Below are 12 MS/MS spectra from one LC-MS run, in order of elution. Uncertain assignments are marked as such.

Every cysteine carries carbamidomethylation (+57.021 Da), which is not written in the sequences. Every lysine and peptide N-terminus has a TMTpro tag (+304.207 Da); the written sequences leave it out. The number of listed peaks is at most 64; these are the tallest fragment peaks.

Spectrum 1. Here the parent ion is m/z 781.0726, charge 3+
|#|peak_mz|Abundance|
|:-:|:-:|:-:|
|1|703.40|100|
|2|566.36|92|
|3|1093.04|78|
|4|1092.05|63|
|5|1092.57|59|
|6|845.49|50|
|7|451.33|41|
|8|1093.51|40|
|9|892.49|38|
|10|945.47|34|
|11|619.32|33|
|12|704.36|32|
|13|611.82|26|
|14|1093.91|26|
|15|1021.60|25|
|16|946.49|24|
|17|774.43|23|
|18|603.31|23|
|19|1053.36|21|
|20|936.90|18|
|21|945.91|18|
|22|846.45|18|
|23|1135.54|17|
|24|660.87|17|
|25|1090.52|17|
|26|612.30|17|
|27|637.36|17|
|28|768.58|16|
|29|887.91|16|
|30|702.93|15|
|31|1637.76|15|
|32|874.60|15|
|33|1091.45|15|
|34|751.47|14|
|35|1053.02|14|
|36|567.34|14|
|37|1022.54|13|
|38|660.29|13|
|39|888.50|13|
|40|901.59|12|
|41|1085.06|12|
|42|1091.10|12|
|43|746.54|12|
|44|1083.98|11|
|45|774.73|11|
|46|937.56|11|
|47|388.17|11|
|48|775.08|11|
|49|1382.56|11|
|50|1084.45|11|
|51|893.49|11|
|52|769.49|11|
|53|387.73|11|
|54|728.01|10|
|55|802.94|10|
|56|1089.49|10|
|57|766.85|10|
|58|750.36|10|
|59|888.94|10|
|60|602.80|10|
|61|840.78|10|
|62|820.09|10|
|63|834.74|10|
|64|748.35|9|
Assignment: NSLCIENSCIAAHDK at M+1
P(correct): 99%
Not ruled out: none close
Matched intensity: 46%
Identified fragments: y(1) +K (451.33); y(2) +D (566.36); y(3) +H (703.40); y(4) +A (774.43); y(4)^2+ (387.73); y(5) +A (845.49); y(9)^2+ (660.29); b(3) +NSL (619.32); b(5) +CI (892.49); b(6) +E (1021.60); b(7) +N (1135.54); b(8)^2+ +S (611.82); b(9) +C (1382.56); b(10)^2+ +I (748.35); b(12) +AA (1637.76); b(13)^2+ +H (887.91); b(14)^2+ +D (945.47); y(2) isotope (567.34); y(3) isotope (704.36); y(5) isotope (846.45); b(5) isotope (893.49); b(6) isotope (1022.54)

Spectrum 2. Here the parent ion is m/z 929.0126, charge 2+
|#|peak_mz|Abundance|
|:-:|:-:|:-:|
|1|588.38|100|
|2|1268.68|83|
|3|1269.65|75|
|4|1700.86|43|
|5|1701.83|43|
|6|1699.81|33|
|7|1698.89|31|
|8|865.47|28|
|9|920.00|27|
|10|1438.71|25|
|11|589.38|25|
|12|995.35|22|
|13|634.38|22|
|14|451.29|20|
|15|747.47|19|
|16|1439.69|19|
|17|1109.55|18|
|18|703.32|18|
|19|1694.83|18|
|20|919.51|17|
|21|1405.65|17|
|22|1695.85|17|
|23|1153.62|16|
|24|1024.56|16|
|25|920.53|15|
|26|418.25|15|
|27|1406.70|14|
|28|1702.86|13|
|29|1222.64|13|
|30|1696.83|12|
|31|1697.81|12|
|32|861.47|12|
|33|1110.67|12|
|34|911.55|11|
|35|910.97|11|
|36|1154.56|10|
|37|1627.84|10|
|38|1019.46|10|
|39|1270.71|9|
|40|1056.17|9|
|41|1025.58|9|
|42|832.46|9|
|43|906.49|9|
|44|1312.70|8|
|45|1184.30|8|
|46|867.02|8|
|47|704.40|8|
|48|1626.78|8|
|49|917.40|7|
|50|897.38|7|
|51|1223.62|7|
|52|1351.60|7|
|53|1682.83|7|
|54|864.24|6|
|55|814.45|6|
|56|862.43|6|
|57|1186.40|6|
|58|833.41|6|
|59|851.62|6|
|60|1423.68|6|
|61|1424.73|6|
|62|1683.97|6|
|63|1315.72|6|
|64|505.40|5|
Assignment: LSEINYEDHK at M+1
P(correct): 99%
Not ruled out: none close
Matched intensity: 56%
Identified fragments: y(1) +K (451.29); y(2) +H (588.38); y(3) +D (703.32); y(4) +E (832.46); y(6) +NY (1109.55); y(7) +I (1222.64); y(8) +E (1351.60); y(9) +S (1438.71); b(1) +L (418.25); b(2) +S (505.40); b(3) +E (634.38); b(4) +I (747.47); b(5) +N (861.47); b(6) +Y (1024.56); b(7) +E (1153.62); b(8) +D (1268.68); b(9) +H (1405.65); y(4)-H2O (814.45); precursor-H2O^2+ (919.51); y(2) isotope (589.38); y(3) isotope (704.40); b(5) isotope (862.43); b(6) isotope (1025.58); y(6) isotope (1110.67); b(7) isotope (1154.56); y(7) isotope (1223.62); b(8) isotope (1269.65); b(9) isotope (1406.70); y(9) isotope (1439.69)

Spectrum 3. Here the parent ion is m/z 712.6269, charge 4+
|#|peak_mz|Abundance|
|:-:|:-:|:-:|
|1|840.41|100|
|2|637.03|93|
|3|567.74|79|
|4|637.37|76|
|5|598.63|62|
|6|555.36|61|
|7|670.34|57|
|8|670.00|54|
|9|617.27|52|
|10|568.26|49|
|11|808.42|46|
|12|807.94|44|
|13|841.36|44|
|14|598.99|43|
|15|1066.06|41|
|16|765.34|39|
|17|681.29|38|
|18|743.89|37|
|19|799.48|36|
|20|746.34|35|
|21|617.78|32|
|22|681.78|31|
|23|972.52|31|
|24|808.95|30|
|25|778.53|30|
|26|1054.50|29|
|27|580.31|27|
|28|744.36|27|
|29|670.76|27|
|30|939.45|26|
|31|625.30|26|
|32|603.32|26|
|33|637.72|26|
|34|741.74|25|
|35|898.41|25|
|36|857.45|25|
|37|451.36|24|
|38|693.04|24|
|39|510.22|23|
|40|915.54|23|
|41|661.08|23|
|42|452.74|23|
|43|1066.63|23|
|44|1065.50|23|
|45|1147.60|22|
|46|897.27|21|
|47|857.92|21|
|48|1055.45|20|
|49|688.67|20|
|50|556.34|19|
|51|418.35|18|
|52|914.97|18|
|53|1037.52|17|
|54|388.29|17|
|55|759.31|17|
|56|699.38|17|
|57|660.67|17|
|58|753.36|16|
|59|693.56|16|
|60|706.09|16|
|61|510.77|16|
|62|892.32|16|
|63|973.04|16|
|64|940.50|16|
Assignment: LHYGEN(deam)DVQKDVSQSSIYR
P(correct): 95%
Not ruled out: none close
Precursor mass error: +3.1 ppm
Matched intensity: 50%
Identified fragments: y(3) +IYR (451.36); y(5) +SS (625.30); y(6) +Q (753.36); y(7) +S (840.41); y(8) +V (939.45); y(9) +D (1054.50); y(10)^2+ +K (743.89); y(11)^2+ +Q (808.42); y(12)^2+ +V (857.45); y(13)^2+ +D (914.97); y(14)^2+ +N(deam) (972.52); y(16)^2+ +GE (1065.50); y(17)^3+ +Y (765.34); b(1) +L (418.35); b(2) +H (555.36); b(4)^2+ +YG (388.29); b(5)^2+ +E (452.74); b(6)^2+ +N(deam) (510.22); b(7)^2+ +D (567.74); b(8)^2+ +V (617.27); b(9)^2+ +Q (681.29); b(10)^3+ +K (598.99); b(11)^3+ +D (637.37); b(12)^3+ +V (670.34); y(15)^2+ or y(9)-NH3 (1037.52); b(2) isotope (556.34); y(7) isotope (841.36); y(8) isotope (940.50); y(9) isotope (1055.45)

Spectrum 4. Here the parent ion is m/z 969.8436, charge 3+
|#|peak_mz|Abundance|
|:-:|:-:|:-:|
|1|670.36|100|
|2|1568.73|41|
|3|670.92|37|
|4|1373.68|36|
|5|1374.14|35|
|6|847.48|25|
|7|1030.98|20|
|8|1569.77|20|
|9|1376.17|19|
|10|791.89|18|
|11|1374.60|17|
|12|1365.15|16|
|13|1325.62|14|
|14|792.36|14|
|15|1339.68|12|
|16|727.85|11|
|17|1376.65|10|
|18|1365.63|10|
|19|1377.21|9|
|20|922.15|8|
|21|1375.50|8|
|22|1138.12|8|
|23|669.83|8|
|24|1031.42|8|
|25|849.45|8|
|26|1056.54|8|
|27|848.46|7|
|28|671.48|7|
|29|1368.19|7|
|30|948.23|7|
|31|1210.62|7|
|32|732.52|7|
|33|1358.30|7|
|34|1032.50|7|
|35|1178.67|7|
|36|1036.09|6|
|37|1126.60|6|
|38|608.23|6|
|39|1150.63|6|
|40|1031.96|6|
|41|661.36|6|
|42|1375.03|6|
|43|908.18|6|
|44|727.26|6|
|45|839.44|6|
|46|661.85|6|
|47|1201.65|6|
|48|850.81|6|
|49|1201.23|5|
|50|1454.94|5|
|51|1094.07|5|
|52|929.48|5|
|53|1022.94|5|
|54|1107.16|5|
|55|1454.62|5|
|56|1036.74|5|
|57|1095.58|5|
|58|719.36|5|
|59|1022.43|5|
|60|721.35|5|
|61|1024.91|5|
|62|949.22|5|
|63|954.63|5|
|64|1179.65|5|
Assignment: NLTVDTYVNEN(deam)GEKITNMSR
P(correct): 80%
Not ruled out: NLTVDTYVN(deam)ENGEKITNMSR (20%)
Same sequence; the site is what is uncertain.
Identified fragments (top candidate): y(5) (608.23); y(6) +I (721.35); y(9) +GEK (1339.68); y(9)^2+ (670.36); y(10) +N(deam) (1454.62); y(11)^2+ +E (792.36); y(12)^2+ +N (849.45); y(15)^2+ +TYV (1030.98); y(17)^2+ +VD (1138.12); b(4) (732.52); b(5) +D (847.48); b(8) +TYV (1210.62); b(11) +NEN(deam) (1568.73); b(14)^2+ +GEK (1094.07); b(15)^2+ +I (1150.63); b(16)^2+ +T (1201.23); y(10)^2+ or b(10)^2+ (727.85); b(5) isotope (848.46); b(11) isotope (1569.77)

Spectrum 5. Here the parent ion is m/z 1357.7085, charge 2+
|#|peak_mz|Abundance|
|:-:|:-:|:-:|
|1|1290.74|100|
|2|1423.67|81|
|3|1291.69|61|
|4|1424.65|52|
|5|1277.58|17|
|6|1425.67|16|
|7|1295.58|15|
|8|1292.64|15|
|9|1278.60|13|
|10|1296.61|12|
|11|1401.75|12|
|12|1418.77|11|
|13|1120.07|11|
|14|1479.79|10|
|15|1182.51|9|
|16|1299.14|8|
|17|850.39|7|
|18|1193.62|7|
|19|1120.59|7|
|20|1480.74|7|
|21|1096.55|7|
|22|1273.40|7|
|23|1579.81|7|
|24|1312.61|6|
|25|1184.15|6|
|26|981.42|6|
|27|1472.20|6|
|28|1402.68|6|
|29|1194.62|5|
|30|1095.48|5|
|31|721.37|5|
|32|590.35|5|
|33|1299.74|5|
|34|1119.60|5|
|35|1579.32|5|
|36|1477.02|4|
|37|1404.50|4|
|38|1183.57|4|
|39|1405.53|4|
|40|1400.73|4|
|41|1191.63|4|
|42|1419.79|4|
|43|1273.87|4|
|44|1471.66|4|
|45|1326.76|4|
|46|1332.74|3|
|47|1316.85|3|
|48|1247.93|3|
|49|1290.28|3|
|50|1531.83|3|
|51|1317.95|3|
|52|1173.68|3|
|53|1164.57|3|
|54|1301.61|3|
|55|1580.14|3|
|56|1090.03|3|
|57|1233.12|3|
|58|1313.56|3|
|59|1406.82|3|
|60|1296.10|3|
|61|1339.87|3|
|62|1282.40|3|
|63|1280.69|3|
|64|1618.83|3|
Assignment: DAVMEMNSIQPPKETTTNV at M+1
P(correct): 90%
Not ruled out: none close
Matched intensity: 67%
Identified fragments: y(7) (1096.55); y(8) +P (1193.62); y(9) +P (1290.74); y(10) +Q (1418.77); y(11) +I (1531.83); y(12) +S (1618.83); b(3) +DAV (590.35); b(4) +M (721.37); b(5) +E (850.39); b(6) +M (981.42); b(7) +N (1095.48); b(8) +S (1182.51); b(9) +I (1295.58); b(10) +Q (1423.67); b(18)^2+ (1299.14); y(10)-H2O (1400.73); y(10)-NH3 (1401.75); b(8)-H2O (1164.57); b(9)-H2O (1277.58); b(8) isotope (1183.57); y(8) isotope (1194.62); y(9) isotope (1291.69); y(10)-NH3 isotope (1402.68); y(10) isotope (1419.79); b(10) isotope (1424.65)

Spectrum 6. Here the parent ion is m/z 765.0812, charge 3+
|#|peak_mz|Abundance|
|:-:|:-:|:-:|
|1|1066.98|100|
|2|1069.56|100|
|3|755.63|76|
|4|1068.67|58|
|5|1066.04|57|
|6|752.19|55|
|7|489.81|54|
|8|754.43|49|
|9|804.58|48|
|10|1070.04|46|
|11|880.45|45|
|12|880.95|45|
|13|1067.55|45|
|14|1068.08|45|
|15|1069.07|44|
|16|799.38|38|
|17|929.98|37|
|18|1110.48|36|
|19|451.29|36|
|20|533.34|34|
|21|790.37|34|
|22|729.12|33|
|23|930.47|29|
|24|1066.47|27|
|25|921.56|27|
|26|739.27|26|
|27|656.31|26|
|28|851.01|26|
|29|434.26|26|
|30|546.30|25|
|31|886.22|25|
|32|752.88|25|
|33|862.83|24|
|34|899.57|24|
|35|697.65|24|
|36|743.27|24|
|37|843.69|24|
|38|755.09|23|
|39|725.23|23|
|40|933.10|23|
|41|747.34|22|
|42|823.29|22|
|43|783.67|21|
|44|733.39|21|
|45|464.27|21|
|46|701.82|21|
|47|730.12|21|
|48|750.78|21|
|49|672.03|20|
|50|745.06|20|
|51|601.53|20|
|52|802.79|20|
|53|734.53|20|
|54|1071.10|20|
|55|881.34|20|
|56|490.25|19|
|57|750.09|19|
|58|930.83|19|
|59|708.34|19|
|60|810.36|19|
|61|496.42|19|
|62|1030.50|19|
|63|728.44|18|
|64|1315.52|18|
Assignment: EVPCYVFDEELRK at M+1
P(correct): 50%
Not ruled out: none close
Identified fragments: y(1) +K (451.29); y(5)^2+ (489.81); y(9)^2+ (752.19); y(11)^2+ +PC (880.45); y(12)^2+ +V (929.98); b(1) +E (434.26); b(2) +V (533.34); b(4) +PC (790.37); b(11)^2+ (843.69)

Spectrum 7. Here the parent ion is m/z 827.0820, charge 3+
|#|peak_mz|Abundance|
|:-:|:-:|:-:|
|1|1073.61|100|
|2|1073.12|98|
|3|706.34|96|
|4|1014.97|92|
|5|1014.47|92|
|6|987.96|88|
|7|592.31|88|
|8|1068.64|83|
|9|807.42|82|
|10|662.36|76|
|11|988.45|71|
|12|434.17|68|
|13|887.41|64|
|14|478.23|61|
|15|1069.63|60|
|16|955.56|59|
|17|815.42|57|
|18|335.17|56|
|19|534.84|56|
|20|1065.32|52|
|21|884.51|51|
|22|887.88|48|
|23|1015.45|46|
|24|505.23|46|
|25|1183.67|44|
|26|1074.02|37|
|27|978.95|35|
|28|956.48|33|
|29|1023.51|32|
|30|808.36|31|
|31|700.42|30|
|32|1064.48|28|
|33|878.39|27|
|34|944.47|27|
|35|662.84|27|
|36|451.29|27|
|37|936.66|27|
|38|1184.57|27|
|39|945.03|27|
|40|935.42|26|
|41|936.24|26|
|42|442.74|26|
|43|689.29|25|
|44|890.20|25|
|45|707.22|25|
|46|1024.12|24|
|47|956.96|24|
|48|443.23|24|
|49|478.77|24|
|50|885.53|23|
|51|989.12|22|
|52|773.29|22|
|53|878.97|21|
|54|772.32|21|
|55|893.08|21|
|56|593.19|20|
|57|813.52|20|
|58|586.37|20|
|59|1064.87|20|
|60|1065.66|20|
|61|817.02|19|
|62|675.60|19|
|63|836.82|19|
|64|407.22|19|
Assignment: PALNLAALDCAEETNSAVCR
P(correct): 99%
Not ruled out: none close
Precursor mass error: +3.0 ppm
Matched intensity: 58%
Identified fragments: y(2) +CR (335.17); y(3) +V (434.17); y(4) +A (505.23); y(5) +S (592.31); y(6) +N (706.34); y(7) +T (807.42); y(9) +EE (1065.32); b(3) +PAL (586.37); b(4) +N (700.42); b(5) +L (813.52); b(6) +A (884.51); b(7) +A (955.56); b(8) +L (1068.64); b(9) +D (1183.67); b(12)^2+ +CAE (772.32); b(13)^2+ +E (836.82); b(14)^2+ +T (887.41); b(15)^2+ +N (944.47); b(16)^2+ +S (987.96); b(17)^2+ +A (1023.51); b(18)^2+ +V (1073.12); y(6)-NH3 (689.29); b(14)-H2O^2+ (878.39); b(15)-H2O^2+ (935.42); b(16)-H2O^2+ (978.95); b(17)-H2O^2+ (1014.47); y(5) isotope (593.19); y(6) isotope (707.22); y(7) isotope (808.36); b(6) isotope (885.53); b(7) isotope (956.48); b(8) isotope (1069.63); b(9) isotope (1184.57)

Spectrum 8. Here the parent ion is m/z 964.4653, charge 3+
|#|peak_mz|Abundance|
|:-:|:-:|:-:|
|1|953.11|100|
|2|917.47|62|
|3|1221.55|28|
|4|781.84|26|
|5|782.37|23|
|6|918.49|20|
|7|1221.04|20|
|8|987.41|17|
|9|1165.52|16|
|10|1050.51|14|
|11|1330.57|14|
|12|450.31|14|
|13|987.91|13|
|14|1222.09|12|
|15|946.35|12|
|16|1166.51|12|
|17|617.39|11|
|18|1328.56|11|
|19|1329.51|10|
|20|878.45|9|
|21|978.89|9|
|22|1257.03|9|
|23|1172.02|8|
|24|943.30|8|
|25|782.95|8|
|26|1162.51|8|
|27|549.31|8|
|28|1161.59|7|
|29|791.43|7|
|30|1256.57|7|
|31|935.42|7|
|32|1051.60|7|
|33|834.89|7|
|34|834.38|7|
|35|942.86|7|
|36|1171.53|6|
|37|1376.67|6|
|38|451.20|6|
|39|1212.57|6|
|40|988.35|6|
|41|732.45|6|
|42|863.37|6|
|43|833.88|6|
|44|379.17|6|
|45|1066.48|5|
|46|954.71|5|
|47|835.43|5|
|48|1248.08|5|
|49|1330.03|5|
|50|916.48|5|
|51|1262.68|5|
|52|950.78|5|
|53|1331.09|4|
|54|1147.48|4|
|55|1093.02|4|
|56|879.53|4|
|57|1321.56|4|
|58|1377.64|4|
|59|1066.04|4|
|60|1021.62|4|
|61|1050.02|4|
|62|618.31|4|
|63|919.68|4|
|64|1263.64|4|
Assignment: NVVDGEPFTNWYDN(deam)GSNQVAFGR
P(correct): 90%
Not ruled out: none close
Precursor mass error: +8.9 ppm
Matched intensity: 47%
Identified fragments: y(3) +FGR (379.17); y(4) +A (450.31); y(5) +V (549.31); y(7) +NQ (791.43); y(8) +S (878.45); y(9) +G (935.42); y(10) +N(deam) (1050.51); y(11) +D (1165.52); y(12) +Y (1328.56); y(17)^2+ (987.41); b(3) +NVV (617.39); b(4) +D (732.45); b(8) (1162.51); b(11)^2+ +TNW (782.37); b(18)^2+ (1172.02); b(19)^2+ +V (1221.55); b(20)^2+ +A (1257.03); b(21)^2+ +F (1330.57); y(9)-H2O (917.47); y(11)-H2O (1147.48); b(19)-H2O^2+ (1212.57); b(20)-H2O^2+ (1248.08); b(3) isotope (618.31); y(8) isotope (879.53); y(10) isotope (1051.60); y(11) isotope (1166.51); y(12) isotope (1329.51)

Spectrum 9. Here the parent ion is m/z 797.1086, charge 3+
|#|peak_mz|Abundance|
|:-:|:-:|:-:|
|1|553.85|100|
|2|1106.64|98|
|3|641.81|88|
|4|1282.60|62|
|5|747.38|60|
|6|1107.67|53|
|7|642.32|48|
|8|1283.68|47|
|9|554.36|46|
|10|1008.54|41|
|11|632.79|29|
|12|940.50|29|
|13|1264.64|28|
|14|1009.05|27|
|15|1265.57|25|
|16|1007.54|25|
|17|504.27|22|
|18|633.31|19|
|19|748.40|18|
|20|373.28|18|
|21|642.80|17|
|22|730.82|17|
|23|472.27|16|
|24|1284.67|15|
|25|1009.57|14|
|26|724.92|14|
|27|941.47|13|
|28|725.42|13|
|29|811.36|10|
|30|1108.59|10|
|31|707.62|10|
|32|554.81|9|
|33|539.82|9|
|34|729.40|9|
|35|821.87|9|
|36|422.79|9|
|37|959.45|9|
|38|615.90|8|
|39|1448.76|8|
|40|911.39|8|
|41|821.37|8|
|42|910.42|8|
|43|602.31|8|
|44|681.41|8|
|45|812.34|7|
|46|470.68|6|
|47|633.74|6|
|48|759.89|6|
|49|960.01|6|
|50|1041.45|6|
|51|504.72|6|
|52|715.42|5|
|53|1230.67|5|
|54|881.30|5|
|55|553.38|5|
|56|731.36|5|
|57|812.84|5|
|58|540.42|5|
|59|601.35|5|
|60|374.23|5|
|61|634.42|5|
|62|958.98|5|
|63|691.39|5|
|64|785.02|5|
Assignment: ELSLPYVPSGTPELEVPTR at M+1
P(correct): 99%
Not ruled out: none close
Matched intensity: 64%
Identified fragments: y(3) +PTR (373.28); y(4) +V (472.27); y(5) +E (601.35); y(8) +PEL (940.50); y(8)^2+ (470.68); y(9) +T (1041.45); y(12) +PSG (1282.60); y(12)^2+ (641.81); y(13)^2+ +V (691.39); y(15)^2+ +PY (821.87); b(4) (747.38); b(6) +PY (1007.54); b(6)^2+ (504.27); b(7) +V (1106.64); b(7)^2+ (553.85); b(11) (1448.76); b(11)^2+ (724.92); b(15)^2+ (959.45); b(16)^2+ +V (1008.54); y(12)-H2O (1264.64); y(12)-H2O^2+ (632.79); b(4)-H2O (729.40); y(3) isotope (374.23); b(4) isotope (748.40); y(8) isotope (941.47); y(12)-H2O isotope (1265.57); y(12) isotope (1283.68)

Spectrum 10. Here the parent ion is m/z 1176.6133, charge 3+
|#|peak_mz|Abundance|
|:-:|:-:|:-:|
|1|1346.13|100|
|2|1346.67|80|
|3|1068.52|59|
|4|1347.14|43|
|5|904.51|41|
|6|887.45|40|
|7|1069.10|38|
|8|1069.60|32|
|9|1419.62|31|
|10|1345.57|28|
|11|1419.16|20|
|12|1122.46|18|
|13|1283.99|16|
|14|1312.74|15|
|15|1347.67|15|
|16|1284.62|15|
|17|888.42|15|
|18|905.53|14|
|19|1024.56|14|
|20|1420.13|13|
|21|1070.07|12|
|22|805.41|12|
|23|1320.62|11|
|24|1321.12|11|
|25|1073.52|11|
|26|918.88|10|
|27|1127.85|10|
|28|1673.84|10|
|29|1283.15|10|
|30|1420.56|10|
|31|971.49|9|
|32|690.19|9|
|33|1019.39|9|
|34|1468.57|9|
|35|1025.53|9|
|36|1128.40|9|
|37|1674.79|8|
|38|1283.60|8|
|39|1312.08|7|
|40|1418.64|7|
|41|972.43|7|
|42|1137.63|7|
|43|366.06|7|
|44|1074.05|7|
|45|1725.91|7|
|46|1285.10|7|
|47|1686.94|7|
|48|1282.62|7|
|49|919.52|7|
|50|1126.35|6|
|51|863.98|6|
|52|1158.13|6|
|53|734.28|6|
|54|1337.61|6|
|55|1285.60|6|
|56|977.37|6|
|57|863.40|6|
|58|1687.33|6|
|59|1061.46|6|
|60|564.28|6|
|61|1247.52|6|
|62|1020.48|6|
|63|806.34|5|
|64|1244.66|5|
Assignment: GTEAAAVPEVELSDQPENTFLHPIIQFNR at M+1
P(correct): 80%
Not ruled out: GTEAAAVPEVELSDQ(deam)PENTFLHPIIQFNR (5%)
Either deamidation, or the instrument picked a heavier isotope.
Identified fragments (top candidate): y(7) (887.45); y(8) +H (1024.56); y(9) +L (1137.63); y(10) +F (1284.62); y(14) (1725.91); y(14)^2+ (863.40); y(26)^2+ (1468.57); b(5) (734.28); b(6) +A (805.41); b(7) +V (904.51); b(14) (1673.84); b(19)^2+ (1122.46); b(22)^2+ +FLH (1320.62); y(17)-H2O^2+ (1019.39); b(6) isotope (806.34); y(7) isotope (888.42); b(7) isotope (905.53); y(8) isotope (1025.53); b(14) isotope (1674.79)

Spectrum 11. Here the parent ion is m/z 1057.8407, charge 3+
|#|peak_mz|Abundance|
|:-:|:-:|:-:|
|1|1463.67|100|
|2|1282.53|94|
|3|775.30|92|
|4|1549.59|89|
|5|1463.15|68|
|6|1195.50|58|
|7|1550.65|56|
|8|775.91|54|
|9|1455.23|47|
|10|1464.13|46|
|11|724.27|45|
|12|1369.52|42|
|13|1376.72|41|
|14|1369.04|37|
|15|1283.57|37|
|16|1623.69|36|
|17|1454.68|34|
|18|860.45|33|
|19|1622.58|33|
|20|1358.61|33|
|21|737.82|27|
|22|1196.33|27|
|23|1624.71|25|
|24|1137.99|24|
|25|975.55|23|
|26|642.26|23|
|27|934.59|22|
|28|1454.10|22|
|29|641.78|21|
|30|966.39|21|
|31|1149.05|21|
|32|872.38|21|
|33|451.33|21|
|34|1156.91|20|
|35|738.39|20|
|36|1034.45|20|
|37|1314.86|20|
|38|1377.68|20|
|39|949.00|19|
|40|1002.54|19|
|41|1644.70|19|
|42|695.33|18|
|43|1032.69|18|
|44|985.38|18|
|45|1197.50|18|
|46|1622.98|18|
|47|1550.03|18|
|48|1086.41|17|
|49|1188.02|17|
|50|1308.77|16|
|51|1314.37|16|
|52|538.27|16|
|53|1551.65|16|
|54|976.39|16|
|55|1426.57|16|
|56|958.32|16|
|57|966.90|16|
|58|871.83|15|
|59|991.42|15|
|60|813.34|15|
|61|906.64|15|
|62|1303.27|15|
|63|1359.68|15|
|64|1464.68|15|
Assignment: CTEEGQWSPGIPVCAPITCPPPSVPM
P(correct): 90%
Not ruled out: none close
Precursor mass error: +4.2 ppm
Matched intensity: 34%
Identified fragments: y(7) (724.27); y(9) +TC (985.38); y(13) (1426.57); y(15) +PV (1622.58); b(3) +CTE (695.33); b(8) (1282.53); b(11) +PGI (1549.59); b(11)^2+ (775.30); b(24)^2+ (1463.67); b(6)-H2O (991.42); b(24)-H2O^2+ (1454.10); a(2) (538.27); y(11) or b(7) (1195.50); b(8) isotope (1283.57)

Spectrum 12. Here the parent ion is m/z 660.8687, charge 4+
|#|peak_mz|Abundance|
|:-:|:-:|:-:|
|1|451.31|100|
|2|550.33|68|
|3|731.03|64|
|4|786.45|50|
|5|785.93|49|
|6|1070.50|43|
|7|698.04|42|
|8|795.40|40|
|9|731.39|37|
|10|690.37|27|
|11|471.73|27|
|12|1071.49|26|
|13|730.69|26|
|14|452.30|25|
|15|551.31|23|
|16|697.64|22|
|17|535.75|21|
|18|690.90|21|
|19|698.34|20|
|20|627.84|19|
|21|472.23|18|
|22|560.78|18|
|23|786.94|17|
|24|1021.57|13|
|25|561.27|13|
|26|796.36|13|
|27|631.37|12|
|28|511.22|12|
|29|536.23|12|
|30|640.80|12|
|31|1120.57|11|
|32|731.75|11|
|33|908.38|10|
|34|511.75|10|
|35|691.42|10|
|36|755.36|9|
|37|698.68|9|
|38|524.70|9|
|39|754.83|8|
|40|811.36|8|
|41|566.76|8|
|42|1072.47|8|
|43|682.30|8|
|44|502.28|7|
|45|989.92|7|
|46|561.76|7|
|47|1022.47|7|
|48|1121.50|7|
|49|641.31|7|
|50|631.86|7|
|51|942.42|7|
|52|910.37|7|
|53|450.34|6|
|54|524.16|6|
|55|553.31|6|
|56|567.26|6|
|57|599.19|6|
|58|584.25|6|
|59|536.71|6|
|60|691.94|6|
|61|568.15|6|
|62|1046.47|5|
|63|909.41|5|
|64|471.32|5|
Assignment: VFDEFQPLVEEPQN(deam)LVK
P(correct): 50%
Not ruled out: VFDEFQPLVEEPQ(deam)NLVK (45%)
Same sequence; the site is what is uncertain.
Identified fragments (top candidate): y(1) +K (451.31); y(2) +V (550.33); y(6)^2+ (502.28); y(7)^2+ +E (566.76); y(8)^2+ +E (631.37); y(11)^2+ +PLV (786.45); b(4) (795.40); b(5) +F (942.42); b(6) +Q (1070.50); b(8)^2+ +PL (640.80); b(9)^2+ +V (690.37); b(10)^2+ +E (755.36); y(1) isotope (452.30); b(4) isotope (796.36); b(6) isotope (1071.49)

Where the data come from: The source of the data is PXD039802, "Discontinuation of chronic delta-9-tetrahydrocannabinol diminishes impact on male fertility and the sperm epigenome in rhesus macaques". The sample analysed here came from Macaca mulatta. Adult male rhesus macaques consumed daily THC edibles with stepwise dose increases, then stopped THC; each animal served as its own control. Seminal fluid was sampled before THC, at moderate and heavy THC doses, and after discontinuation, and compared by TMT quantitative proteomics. Seminal fluid proteins digested on S-Trap micro with trypsin, labelled with TMTpro 18-plex in two plexes with pooled references; 2D reversed-phase fractionation (20 fractions), 140-min LC, Orbitrap Fusion SPS-MS3. Sample conditions: run type: fraction series; material: seminal fluid; mixed conditions: pre-THC, moderate THC, heavy THC and post-discontinuation samples plus pooled reference. Digest: trypsin. Recorded on Orbitrap Fusion. Low-resolution MS/MS; allow 0.5 m/z on fragment masses.